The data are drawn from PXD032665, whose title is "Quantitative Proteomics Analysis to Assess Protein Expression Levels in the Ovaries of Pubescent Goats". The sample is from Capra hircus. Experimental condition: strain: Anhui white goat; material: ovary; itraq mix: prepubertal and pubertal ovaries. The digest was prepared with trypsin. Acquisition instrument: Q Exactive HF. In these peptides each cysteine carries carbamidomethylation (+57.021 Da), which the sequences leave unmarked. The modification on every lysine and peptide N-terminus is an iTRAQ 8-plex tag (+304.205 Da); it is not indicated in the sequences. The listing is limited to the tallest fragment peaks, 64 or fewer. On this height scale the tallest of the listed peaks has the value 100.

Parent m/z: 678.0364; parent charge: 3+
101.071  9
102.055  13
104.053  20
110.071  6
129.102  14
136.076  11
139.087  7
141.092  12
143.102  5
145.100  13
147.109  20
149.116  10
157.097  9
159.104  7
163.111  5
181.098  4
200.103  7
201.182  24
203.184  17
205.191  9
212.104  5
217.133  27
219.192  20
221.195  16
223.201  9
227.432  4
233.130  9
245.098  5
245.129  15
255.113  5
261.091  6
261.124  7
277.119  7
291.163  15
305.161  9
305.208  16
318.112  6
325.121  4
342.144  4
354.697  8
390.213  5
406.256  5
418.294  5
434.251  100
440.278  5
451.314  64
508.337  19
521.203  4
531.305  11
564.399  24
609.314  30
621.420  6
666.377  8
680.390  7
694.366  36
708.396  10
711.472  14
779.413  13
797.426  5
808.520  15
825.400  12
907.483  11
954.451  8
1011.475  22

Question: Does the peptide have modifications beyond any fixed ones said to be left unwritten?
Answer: Nope.

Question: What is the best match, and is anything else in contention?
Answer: EPYMEGVNPFIK
Chance of being right: 0.99

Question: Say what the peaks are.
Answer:
- 102.055: imm. E
- 104.053: imm. M
- 129.102: int GV-CO
- 136.076: imm. Y
- 157.097: int GV
- 212.104: int NP
- 217.133: int PF-CO
- 245.129: int PF
- 261.091: int ME
- 261.124: int PY
- 305.208: cleaved tag
- 318.112: int MEG
- 406.256: a1
- 434.251: b1
- 451.314: y1
- 521.203: int PYME
- 531.305: b2
- 564.399: y2
- 666.377: a3
- 694.366: b3
- 711.472: y3
- 808.520: y4
- 825.400: b4
- 954.451: b5
- 1011.475: b6

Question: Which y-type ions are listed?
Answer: y1, y2, y3 and y4.

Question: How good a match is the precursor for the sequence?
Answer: Theoretical m/z 678.0393; mass error -4.3 ppm.